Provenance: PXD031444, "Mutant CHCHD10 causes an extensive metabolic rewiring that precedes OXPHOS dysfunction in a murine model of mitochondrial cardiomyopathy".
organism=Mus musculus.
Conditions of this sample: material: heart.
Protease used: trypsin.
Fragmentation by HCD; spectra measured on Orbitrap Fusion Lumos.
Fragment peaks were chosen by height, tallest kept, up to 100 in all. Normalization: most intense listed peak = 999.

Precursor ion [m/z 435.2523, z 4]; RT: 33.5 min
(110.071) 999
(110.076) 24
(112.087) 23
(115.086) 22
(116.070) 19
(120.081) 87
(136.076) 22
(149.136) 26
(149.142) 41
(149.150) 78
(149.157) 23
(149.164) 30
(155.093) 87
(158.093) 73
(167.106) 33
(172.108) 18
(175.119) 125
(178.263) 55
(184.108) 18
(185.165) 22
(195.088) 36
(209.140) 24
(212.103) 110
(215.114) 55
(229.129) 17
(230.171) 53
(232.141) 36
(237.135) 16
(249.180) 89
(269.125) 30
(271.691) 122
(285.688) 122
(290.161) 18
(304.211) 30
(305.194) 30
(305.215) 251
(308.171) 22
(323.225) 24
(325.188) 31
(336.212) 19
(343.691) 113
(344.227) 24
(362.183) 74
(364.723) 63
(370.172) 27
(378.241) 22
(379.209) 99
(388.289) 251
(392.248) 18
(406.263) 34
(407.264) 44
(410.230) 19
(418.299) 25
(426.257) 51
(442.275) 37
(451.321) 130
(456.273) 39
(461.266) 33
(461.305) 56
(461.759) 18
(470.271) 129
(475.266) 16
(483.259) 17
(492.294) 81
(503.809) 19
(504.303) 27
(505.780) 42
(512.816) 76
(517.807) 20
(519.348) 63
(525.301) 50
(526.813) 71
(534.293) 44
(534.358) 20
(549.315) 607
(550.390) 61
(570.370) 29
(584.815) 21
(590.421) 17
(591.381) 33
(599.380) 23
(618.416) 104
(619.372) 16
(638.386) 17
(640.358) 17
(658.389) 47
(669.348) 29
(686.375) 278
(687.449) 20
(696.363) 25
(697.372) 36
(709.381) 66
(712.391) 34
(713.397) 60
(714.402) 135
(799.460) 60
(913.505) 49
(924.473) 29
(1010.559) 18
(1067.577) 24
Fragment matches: y1 at 175.119, y2 at 232.141, y3 at 379.209, y4 at 492.294, y5 at 549.315, y6 at 686.375, y6²⁺ at 343.691, y7 at 799.460, y8 at 913.505, y9 at 1010.559, y9²⁺ at 505.780, y10 at 1067.577, y10²⁺ at 534.293, y11²⁺ at 584.815, b2 at 570.370, b2²⁺ at 285.688, b3²⁺ at 336.212, b4²⁺ at 364.723, b6²⁺ at 470.271, b7²⁺ at 526.813, y1-NH3 at 158.093, y2-NH3 at 215.114, y3-NH3 at 362.183, y4-NH3 at 475.266, y6-NH3 at 669.348, b6-H2O²⁺ at 461.266, b6-NH3²⁺ at 461.759, b7-H2O²⁺ at 517.807, internal PN-CO at 184.108, internal HG at 195.088, internal PN at 212.103, internal GPN at 269.125, internal LHG at 308.171, internal PNL at 325.188, internal TGPN at 370.172, internal K(tmtpro)T at 534.358, internal K(tmtpro)TG at 591.381, immonium H at 110.071, immonium R-NH3 at 112.087, immonium F at 120.081, tag ion at 305.215
Proposed peptides: {"HK(tmtpro)TGPNLHGLFGR": 0.99}
Molecular formula: C72[13C]7H125N23[15N]2O19; Monoisotopic mass: 1736.9759 Da; Precursor mass error: +2.4 ppm; Share of listed intensity explained: 61%; Backbone bonds with an ion: 11 of 12; Precursor neutral mass: 1736.980 Da; Order not fixed by the main ion series: H1-K2